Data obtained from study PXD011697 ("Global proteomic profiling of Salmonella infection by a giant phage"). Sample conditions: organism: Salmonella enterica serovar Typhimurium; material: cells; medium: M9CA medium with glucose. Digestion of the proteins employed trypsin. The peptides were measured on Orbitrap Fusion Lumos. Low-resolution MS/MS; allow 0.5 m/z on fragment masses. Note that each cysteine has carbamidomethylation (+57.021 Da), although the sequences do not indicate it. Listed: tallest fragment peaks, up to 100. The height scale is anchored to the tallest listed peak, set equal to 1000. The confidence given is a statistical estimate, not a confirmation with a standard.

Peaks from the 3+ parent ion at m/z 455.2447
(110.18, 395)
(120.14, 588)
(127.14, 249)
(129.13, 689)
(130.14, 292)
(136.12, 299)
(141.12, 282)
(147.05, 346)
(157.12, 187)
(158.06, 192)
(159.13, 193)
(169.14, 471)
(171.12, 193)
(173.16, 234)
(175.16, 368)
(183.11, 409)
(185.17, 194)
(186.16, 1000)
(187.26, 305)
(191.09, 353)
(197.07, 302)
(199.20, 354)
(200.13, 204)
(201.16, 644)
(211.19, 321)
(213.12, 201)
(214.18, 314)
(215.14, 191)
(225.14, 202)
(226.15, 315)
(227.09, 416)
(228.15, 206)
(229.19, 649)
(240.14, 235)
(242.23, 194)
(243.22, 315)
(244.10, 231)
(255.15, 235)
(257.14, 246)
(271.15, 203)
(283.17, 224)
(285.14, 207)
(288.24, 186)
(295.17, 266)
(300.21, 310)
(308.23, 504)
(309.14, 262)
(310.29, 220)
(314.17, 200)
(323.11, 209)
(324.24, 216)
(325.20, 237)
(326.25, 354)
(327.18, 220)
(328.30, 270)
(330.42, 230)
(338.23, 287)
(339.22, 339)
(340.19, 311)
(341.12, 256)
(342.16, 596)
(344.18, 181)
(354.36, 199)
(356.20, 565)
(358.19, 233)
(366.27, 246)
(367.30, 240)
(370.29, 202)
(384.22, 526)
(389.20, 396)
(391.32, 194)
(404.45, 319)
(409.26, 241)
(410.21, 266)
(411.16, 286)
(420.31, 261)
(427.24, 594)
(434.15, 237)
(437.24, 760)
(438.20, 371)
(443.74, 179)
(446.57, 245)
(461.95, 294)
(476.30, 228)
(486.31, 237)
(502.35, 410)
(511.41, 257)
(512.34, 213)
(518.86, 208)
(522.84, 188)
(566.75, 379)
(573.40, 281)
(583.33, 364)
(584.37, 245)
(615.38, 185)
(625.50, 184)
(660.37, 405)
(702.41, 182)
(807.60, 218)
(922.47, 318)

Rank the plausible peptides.
NVEVDFSAINKK
Probability correct: 99%

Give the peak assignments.
a2 (186.16) | y1-18 (129.13) | Imm-F (120.14) | y4 (502.35) | y6 (660.37) | y3 (389.20) | y1 (147.05) | y7^2+ (404.45) | y8 (922.47) | b2 (214.18) | y8^2+ (461.95) | y5 (573.40) | y9^2+ (511.41) | y2-18 (257.14) | b3-18 (325.20) | y11^2+ (625.50)